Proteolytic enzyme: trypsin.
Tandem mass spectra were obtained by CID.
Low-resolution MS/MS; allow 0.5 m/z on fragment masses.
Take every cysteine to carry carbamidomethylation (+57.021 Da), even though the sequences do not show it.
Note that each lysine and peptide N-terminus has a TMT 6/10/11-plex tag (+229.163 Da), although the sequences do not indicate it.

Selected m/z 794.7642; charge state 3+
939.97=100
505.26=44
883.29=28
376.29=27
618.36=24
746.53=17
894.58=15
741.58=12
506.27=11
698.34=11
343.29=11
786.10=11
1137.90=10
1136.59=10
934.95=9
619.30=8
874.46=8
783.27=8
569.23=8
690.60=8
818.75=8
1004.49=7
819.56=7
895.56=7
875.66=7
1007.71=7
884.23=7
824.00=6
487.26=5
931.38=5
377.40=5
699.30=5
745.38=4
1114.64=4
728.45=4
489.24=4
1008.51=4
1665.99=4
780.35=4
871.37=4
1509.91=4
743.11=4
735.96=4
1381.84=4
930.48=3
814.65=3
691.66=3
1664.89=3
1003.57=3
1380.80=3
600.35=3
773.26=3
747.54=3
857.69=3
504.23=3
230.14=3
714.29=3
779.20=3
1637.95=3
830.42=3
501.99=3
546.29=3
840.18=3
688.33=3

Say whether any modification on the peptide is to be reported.
Negative.

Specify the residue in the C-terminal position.
It is lysine (K).

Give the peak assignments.
376.29: y1 +K | 505.26: y2 +E | 618.36: y3 +L | 874.46: y5 +QQ | 688.33: y9^2 | 343.29: b1 +L | 569.23: b3 +PE | 698.34: b4 +E | 894.58: b6 +PV | 1136.59: b8 +LE | 1380.80: b10 +DE | 883.29: b13^2 +QQQ | 939.97: b14^2 +L | 487.26: y2-H2O | 600.35: y3-H2O | 728.45: y4-H2O | 1114.64: y7-NH3 | 735.96: y10-H2O^2 | 786.10: y11-NH3^2 | 930.48: b14-H2O^2 | 377.40: y1 iso1 | 506.27: y2 iso1 | 619.30: y3 iso1 | 699.30: b4 iso1 | 895.56: b6 iso1

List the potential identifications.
{"LPEEPVLEDEQQQLEK": "almost certain, 99%"}

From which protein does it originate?
Intersectin-1 (ITSN1, Q15811), residues 329 to 344.

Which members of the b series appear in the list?
b1, b3, b4, b6, b8, b10, b13 and b14.

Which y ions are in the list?
y1, y2, y3, y5 and y9.

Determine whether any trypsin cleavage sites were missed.
No.